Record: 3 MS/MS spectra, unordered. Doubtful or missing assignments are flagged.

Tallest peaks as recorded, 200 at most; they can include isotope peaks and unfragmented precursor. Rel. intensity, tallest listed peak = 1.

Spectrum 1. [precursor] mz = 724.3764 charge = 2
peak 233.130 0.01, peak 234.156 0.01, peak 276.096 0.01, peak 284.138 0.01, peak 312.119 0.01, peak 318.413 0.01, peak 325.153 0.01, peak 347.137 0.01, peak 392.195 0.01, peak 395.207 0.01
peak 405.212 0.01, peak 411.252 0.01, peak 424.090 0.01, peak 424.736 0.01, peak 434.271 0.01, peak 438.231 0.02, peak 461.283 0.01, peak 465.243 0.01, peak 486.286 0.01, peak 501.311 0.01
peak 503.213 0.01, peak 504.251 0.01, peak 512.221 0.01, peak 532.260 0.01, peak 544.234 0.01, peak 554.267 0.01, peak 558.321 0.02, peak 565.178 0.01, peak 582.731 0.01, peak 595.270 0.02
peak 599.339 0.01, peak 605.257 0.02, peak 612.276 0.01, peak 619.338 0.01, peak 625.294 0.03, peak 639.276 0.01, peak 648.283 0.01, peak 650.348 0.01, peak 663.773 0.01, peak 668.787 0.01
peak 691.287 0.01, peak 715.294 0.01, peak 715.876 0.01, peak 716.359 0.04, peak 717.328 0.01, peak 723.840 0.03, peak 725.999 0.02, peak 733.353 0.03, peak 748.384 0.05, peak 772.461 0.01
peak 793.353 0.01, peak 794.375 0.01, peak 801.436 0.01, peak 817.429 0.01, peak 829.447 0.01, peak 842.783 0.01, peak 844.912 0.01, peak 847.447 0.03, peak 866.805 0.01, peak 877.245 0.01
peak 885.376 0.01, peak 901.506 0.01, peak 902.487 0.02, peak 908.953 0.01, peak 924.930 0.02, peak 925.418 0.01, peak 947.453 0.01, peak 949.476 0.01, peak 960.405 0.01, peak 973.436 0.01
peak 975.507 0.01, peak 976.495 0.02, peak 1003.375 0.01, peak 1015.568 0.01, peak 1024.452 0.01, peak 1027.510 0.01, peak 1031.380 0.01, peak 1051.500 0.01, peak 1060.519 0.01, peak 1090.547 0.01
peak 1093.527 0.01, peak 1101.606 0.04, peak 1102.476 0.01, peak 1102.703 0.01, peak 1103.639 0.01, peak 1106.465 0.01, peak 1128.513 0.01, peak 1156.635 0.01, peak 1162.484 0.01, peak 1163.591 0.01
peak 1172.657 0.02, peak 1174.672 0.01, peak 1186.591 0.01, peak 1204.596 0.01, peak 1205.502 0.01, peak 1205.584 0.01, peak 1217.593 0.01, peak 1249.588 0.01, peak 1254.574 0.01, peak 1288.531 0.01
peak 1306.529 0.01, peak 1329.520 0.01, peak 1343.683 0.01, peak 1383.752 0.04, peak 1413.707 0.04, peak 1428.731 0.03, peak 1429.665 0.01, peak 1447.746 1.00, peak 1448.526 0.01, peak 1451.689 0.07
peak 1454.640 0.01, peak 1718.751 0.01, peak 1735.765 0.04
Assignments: y5 501.311, y6 558.321, y7 772.461, y8 901.506, y10 1101.606, y11 1172.657, b3 347.137, b8 947.453, b11 1204.596, b10-64 1027.510, b11-18 1186.591, precursor-17^2 715.876, precursor 1447.746
Putative peptide: M(+15.99)QASIEK(+86.04)GGSLPK
ID confidence: 20%
Other contenders: M(+15.99)QASIEKGGSLPK(+86.04) [20%]; another sequence or form [60%]

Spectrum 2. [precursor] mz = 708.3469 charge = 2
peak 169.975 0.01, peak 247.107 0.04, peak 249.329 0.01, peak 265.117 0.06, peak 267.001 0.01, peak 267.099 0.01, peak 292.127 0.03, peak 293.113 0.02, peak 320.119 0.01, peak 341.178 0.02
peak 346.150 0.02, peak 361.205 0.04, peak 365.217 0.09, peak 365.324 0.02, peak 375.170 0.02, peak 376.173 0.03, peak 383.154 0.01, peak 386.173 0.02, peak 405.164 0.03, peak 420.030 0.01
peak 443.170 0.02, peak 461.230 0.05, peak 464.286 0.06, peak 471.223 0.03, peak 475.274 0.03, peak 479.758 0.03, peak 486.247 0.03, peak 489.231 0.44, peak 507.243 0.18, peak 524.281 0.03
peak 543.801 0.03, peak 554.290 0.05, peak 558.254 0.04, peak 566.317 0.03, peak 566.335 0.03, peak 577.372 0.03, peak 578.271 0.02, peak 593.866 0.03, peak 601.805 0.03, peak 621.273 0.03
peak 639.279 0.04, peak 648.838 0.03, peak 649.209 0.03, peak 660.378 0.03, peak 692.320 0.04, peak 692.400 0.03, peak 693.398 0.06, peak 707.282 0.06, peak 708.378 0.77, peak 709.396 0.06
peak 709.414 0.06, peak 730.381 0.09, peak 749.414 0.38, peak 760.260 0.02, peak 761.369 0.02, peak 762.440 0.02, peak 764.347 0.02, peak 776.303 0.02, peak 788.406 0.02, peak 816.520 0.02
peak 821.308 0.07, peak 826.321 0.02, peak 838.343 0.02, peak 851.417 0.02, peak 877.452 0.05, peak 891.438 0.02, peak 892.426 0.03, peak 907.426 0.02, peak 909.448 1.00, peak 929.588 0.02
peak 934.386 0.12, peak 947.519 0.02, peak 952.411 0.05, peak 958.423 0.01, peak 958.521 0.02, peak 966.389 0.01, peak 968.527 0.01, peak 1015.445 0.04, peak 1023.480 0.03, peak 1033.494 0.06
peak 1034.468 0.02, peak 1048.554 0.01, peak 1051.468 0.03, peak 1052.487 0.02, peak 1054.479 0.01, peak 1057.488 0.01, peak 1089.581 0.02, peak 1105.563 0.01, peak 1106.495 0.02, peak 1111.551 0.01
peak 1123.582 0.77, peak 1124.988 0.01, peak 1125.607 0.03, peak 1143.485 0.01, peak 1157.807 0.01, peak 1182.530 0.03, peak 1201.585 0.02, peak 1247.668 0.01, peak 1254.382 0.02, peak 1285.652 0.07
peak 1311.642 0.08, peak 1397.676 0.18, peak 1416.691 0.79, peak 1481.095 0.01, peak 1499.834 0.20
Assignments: y3 365.217, y4 464.286, y5 577.372, y6 692.400, y7 749.414, y8 909.448, y9 1123.582, b2 293.113, b3 507.243, b7 952.411, b8 1051.468, y8-18 891.438, y8-17 892.426, y9-18 1105.563, b3-18 489.231, b6-18 821.308, b7-18 934.386, a2 265.117, a8 1023.480, int. K(+86.04)C(+57.02) 375.170
Putative peptide: EYK(+86.04)C(+57.02)GDLVFAK
ID confidence: 90%
Theoretical neutral mass: 1414.6803 Da
Intensity explained: 46%

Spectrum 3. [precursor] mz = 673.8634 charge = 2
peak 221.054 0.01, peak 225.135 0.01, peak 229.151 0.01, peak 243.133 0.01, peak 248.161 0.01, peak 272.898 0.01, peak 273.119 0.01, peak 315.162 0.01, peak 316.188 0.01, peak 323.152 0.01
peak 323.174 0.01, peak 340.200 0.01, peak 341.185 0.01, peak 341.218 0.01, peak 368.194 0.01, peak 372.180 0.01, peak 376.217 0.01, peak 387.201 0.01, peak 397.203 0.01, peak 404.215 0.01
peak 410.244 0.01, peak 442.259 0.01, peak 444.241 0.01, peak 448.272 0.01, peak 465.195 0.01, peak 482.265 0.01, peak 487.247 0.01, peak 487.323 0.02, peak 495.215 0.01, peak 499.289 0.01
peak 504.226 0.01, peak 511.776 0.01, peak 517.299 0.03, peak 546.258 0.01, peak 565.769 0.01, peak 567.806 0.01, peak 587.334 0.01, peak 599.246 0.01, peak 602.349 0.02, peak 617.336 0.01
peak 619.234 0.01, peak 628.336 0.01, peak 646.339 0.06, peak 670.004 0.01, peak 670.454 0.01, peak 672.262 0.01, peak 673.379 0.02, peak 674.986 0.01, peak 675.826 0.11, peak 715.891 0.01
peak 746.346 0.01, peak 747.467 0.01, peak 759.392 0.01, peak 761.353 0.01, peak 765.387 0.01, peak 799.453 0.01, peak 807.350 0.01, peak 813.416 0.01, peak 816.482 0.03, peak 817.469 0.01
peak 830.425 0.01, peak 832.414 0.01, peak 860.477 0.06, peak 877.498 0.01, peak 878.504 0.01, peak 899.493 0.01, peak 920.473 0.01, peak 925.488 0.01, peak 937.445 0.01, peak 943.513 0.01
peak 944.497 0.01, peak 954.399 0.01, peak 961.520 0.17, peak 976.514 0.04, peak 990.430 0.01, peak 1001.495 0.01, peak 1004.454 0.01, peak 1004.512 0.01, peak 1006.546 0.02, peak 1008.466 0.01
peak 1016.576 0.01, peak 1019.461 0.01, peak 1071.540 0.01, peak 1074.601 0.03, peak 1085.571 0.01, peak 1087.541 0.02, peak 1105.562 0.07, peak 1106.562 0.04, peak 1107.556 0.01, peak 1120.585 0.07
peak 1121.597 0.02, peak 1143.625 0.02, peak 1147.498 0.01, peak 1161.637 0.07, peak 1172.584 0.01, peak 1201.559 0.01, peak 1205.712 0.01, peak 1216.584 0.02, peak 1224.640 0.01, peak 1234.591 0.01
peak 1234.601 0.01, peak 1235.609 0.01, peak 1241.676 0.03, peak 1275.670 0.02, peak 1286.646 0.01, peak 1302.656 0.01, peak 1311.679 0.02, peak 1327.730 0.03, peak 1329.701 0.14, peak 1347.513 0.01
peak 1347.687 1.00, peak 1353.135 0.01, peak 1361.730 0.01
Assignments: y3 404.215, y4 517.299, y5 646.339, y6 860.477, y7 961.520, y8 1074.601, y9 1161.637, y10 1275.670, b3 273.119, b5 487.247, b7 830.425, b8 943.513, y4-18 499.289, y5-18 628.336, y5-17^2 315.162, y7-17 944.497, y9-18 1143.625, b4-18 368.194, b8-18 925.488
Putative peptide: ANSITK(+86.04)ELQEK
ID confidence: 90%
Theoretical neutral mass: 1345.7089 Da
Intensity explained: 20%

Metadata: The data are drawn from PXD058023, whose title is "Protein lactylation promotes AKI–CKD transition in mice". The biological source of the sample is Mus musculus. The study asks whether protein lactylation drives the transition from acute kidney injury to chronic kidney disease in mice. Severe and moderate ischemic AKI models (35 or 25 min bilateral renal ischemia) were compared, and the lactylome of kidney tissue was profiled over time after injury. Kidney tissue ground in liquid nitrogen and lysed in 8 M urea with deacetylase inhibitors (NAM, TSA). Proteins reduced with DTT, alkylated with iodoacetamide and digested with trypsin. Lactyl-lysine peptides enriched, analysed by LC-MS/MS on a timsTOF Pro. Enzymatic digestion was performed using trypsin. Instrument = timsTOF Pro. Where isotope peaks gave a fragment's charge, it was converted to its singly charged m/z.